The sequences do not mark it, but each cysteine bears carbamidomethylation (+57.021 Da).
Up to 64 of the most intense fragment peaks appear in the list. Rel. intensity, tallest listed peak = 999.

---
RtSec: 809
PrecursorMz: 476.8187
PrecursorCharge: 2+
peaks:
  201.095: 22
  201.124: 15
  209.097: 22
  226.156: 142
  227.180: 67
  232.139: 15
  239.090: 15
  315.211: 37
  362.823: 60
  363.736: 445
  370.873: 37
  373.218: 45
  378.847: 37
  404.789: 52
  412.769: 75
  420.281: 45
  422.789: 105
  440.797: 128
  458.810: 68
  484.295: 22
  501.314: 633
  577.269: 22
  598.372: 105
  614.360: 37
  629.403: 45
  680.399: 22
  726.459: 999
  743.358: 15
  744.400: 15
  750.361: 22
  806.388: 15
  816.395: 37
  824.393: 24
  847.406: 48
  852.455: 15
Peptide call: ILPKPTRK
Match probability: 0.99
Modified residues: none
Fragment assignments: y4 501.314 | y5 629.403 | y5²⁺ 315.211 | y6 726.459 | y6²⁺ 363.736 | y7²⁺ 420.281 | y4-NH3 484.295 | internal-PK 226.156

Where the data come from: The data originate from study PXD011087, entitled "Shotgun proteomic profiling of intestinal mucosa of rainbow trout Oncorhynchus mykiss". Derived from Oncorhynchus mykiss. Protein cleavage by trypsin. Acquisition instrument: TripleTOF 5600.